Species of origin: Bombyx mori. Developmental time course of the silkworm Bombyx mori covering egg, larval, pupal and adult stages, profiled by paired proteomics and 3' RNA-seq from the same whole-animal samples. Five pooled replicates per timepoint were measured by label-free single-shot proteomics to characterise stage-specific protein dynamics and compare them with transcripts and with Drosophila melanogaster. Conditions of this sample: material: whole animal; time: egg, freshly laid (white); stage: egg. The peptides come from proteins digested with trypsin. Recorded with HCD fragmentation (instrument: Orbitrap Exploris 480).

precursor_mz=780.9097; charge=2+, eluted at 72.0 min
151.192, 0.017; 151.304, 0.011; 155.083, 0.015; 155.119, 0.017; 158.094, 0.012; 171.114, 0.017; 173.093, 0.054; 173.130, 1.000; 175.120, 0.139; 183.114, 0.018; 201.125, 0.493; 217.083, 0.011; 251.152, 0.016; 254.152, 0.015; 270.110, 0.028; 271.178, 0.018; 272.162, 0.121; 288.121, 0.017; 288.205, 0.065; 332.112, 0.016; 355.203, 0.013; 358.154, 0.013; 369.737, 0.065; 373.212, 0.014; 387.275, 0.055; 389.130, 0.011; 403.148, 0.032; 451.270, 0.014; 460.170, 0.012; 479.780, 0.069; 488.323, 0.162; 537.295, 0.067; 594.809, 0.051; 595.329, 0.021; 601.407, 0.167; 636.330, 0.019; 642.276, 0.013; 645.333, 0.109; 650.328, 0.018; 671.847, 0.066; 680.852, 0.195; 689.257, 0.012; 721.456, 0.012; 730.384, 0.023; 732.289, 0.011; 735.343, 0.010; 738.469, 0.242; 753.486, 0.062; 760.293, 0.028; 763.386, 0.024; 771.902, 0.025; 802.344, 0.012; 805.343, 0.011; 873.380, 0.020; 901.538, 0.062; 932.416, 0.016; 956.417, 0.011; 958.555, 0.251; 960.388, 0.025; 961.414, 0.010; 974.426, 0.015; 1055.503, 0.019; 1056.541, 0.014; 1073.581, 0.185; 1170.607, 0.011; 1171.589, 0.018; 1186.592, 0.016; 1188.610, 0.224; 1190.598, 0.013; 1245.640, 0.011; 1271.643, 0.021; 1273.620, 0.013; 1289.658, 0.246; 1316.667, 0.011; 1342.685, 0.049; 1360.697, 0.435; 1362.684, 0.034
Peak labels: internal AT-H2O (155.083), y(1)-NH3 (158.094), internal VA (171.114), internal AT (173.093), a(2) (173.130), y(1) (175.120), b(2)-H2O (183.114), b(2) (201.125), internal TD (217.083), internal HL (251.152), b(3)-H2O (254.152), internal ATD-H2O (270.110), y(2)-NH3 (271.178), b(3) (272.162), internal ATD (288.121), y(2) (288.205), internal TDD (332.112), b(4)-H2O (355.203), internal GYH (358.154), b(4) (373.212), y(3) (387.275), internal TDDG (389.130), internal ATDD (403.148), y(7)++ (451.270), y(8)++ (479.780), y(4) (488.323), y(9)++ (537.295), y(10)++ (594.809), y(5) (601.407), y(11)-H2O++ (636.330), b(7)-H2O (642.276), y(11)++ (645.333), y(12)-H2O++ (671.847), y(12)++ (680.852), y(13)++ (730.384), y(6) (738.469), prec-H2O++ (771.902), b(8)-H2O (805.343), y(7) (901.538), y(8) (958.555), y(9) (1073.581), y(10)-H2O (1170.607), y(10)-NH3 (1171.589), y(10) (1188.610), y(11)-H2O (1271.643), b(12) (1273.620), y(11) (1289.658), y(12)-H2O (1342.685), y(12) (1360.697)
Leading candidate: TVATDDGYHLTVLR (confidence 99%)
Mods: none
Elemental formula: C68H109N19O23
Theoretical neutral mass: 1559.7944 Da
Error: +6.7 ppm
Share of listed intensity explained: 90%
Bonds covered: 13 of 13
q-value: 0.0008
Protein match: Egg-specific protein (693022, Q17219)
Location: 207-220
Precursor neutral mass: 1559.805 Da
Residues the ladder does not order: none